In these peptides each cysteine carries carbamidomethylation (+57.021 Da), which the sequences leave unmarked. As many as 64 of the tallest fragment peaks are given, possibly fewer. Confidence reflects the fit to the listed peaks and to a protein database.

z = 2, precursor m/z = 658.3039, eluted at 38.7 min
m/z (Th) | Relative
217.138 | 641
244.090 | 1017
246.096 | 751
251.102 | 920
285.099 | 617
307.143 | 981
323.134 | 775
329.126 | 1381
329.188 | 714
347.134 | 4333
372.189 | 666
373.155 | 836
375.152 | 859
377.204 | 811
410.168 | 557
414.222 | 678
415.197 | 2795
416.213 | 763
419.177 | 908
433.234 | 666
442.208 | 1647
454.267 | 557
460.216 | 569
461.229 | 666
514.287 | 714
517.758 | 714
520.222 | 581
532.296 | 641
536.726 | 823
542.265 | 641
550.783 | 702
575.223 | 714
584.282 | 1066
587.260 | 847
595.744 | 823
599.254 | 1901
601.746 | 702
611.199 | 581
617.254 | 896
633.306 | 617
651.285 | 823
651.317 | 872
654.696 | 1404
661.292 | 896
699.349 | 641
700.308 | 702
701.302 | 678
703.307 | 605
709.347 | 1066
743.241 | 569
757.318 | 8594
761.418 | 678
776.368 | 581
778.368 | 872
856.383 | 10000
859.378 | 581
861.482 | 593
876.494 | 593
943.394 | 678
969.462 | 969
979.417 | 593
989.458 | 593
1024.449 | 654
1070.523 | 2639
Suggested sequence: MNTIVGTYECK - very strong
Modified residues: only the fixed ones
Theoretical neutral mass: 1314.5948 Da
Matched intensity: 48%
Backbone bonds with an ion: 7 of 10
From protein: Transcriptional regulator MraZ (mraZ, A0A1M5FTU9)
Residues: 1-11
Species: Flavobacterium johnsoniae
Peak identities: 307.143: y2 | 599.254: y4 | 700.308: y5 | 757.318: y6 | 856.383: y7 | 969.462: y8 | 1070.523: y9 | 347.134: b3 | 460.216: b4 | 584.282: y10-NH3++ | 329.126: b3-H2O | 442.208: b4-H2O | 542.265: b5-NH3 | 699.349: b7-H2O

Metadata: Organism(s): Flavobacterium johnsoniae. Recorded for this sample: medium: CYE medium. The proteins had been digested by trypsin. Instrument = timsTOF Pro.